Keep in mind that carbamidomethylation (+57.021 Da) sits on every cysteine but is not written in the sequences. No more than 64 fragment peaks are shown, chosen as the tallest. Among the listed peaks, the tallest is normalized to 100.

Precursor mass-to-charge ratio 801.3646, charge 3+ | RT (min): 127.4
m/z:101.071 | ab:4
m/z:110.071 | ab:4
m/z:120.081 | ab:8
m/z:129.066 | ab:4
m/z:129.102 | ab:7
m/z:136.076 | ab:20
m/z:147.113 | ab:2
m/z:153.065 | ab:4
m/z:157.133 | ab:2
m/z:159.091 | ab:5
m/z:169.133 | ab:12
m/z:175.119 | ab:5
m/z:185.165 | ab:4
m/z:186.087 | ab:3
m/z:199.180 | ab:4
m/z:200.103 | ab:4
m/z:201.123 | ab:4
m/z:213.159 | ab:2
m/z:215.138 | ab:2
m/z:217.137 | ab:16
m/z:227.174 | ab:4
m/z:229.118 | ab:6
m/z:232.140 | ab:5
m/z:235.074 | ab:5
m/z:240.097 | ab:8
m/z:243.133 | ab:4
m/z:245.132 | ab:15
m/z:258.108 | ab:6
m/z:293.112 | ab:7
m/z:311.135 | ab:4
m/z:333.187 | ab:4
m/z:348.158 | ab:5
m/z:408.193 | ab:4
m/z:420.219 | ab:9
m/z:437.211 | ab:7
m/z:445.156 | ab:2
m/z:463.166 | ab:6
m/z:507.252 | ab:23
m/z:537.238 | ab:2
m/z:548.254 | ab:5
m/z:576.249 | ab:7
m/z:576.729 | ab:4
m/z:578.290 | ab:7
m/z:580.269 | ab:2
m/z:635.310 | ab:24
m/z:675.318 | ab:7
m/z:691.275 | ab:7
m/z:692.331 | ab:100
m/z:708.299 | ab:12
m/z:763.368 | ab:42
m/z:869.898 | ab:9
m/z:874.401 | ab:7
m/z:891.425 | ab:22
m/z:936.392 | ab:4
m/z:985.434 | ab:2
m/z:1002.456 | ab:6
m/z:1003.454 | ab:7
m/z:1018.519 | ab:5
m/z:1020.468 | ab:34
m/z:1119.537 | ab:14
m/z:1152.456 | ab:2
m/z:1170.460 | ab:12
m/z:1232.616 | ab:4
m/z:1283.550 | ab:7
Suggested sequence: LMYEGNPMSM(ox)IVEQAGGASSTGR 0.75; else LMYEGNPM(ox)SMIVEQAGGASSTGR 0.25
Same sequence; the site is what is uncertain.
Measured neutral mass: 2401.072 Da
Matched peaks for the first candidate:
m/z:101.071 | ab:4 | label:imm. Q
m/z:110.071 | ab:4 | label:?
m/z:120.081 | ab:8 | label:?
m/z:129.066 | ab:4 | label:int(AG)
m/z:129.102 | ab:7 | label:?
m/z:136.076 | ab:20 | label:imm. Y
m/z:147.113 | ab:2 | label:?
m/z:153.065 | ab:4 | label:?
m/z:157.133 | ab:2 | label:?
m/z:159.091 | ab:5 | label:?
m/z:169.133 | ab:12 | label:?
m/z:175.119 | ab:5 | label:y1
m/z:185.165 | ab:4 | label:int(IV-CO)
m/z:186.087 | ab:3 | label:int(AGG)
m/z:199.180 | ab:4 | label:?
m/z:200.103 | ab:4 | label:int(QA)
m/z:201.123 | ab:4 | label:int(VE-CO)
m/z:213.159 | ab:2 | label:int(IV)
m/z:215.138 | ab:2 | label:?
m/z:217.137 | ab:16 | label:a2
m/z:227.174 | ab:4 | label:?
m/z:229.118 | ab:6 | label:int(VE)
m/z:232.140 | ab:5 | label:y2
m/z:235.074 | ab:5 | label:int(SM(ox))
m/z:240.097 | ab:8 | label:int(EQ-H2O)
m/z:243.133 | ab:4 | label:?
m/z:245.132 | ab:15 | label:b2
m/z:258.108 | ab:6 | label:int(EQ)
m/z:293.112 | ab:7 | label:int(YE)
m/z:311.135 | ab:4 | label:?
m/z:333.187 | ab:4 | label:y3
m/z:348.158 | ab:5 | label:int(SM(ox)I)
m/z:408.193 | ab:4 | label:b3
m/z:420.219 | ab:9 | label:y4
m/z:437.211 | ab:7 | label:y10-H2O^2
m/z:445.156 | ab:2 | label:?
m/z:463.166 | ab:6 | label:int(PMSM(ox))
m/z:507.252 | ab:23 | label:y5
m/z:537.238 | ab:2 | label:b4
m/z:548.254 | ab:5 | label:?
m/z:576.249 | ab:7 | label:b5-H2O
m/z:576.729 | ab:4 | label:?
m/z:578.290 | ab:7 | label:y6
m/z:580.269 | ab:2 | label:?
m/z:635.310 | ab:24 | label:y7
m/z:675.318 | ab:7 | label:int(PMSM(ox)IV)
m/z:691.275 | ab:7 | label:b6-NH3
m/z:692.331 | ab:100 | label:y8
m/z:708.299 | ab:12 | label:b6
m/z:763.368 | ab:42 | label:y9
m/z:869.898 | ab:9 | label:?
m/z:874.401 | ab:7 | label:y10-NH3
m/z:891.425 | ab:22 | label:y10
m/z:936.392 | ab:4 | label:b8
m/z:985.434 | ab:2 | label:?
m/z:1002.456 | ab:6 | label:y11-H2O
m/z:1003.454 | ab:7 | label:y11-H2O M+1
m/z:1018.519 | ab:5 | label:?
m/z:1020.468 | ab:34 | label:y11
m/z:1119.537 | ab:14 | label:y12
m/z:1152.456 | ab:2 | label:b10-H2O
m/z:1170.460 | ab:12 | label:b10
m/z:1232.616 | ab:4 | label:y13
m/z:1283.550 | ab:7 | label:b11

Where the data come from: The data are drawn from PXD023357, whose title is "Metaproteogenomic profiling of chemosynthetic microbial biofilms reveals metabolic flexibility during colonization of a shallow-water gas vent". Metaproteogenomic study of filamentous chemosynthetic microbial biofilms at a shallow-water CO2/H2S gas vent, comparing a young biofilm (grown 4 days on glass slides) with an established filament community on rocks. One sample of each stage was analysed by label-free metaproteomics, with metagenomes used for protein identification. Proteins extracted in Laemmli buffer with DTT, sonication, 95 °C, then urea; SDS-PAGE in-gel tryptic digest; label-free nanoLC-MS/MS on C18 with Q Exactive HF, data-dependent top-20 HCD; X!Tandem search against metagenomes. The sample: organism: microbial mat metagenome (Epsilon- and Gammaproteobacteria); material: filamentous microbial biofilm; setting: shallow-water marine gas vent, about 3 m depth; extract: total protein, Laemmli buffer and urea, in-gel trypsin digest; method: label-free nanoLC-MS/MS, C18, Q Exactive HF, data-dependent acquisition. Cleavage enzyme: trypsin.